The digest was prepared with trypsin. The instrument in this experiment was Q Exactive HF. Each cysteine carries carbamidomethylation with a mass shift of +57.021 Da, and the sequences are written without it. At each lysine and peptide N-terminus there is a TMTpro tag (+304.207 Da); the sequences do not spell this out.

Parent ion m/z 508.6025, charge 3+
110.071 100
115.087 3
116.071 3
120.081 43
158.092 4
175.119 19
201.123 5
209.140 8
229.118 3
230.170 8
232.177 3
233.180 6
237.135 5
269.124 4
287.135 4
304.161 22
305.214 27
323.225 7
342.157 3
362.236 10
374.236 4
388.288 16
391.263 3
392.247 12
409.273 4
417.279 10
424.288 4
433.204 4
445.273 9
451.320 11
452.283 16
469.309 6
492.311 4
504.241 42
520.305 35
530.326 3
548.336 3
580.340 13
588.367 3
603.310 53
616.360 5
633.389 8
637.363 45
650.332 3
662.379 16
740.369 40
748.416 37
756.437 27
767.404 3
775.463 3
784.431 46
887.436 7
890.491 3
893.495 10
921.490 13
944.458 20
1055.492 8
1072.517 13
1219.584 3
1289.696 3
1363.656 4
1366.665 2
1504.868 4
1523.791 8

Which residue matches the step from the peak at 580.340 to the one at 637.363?
A residue mass of 57.021, that of glycine (G), matches the observed gap of 57.023.

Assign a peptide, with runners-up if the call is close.
FQGFHVAEER (99%)

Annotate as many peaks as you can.
110.071	immonium H
603.310	y5
784.431	b4
637.363	b3
120.081	immonium F
504.241	y4
740.369	y6
756.437	a4
305.214	intact tag
304.161	y2
944.458	y8
175.119	y1
452.283	b1
580.340	b2
921.490	b5
1072.517	y9
893.495	a5
209.140	int HV-CO
1523.791	p
1055.492	y9-NH3
887.436	y7
237.135	int HV
433.204	y3
424.288	a1
158.092	y1-NH3
287.135	y2-NH3
767.404	b4-NH3
342.157	int GFH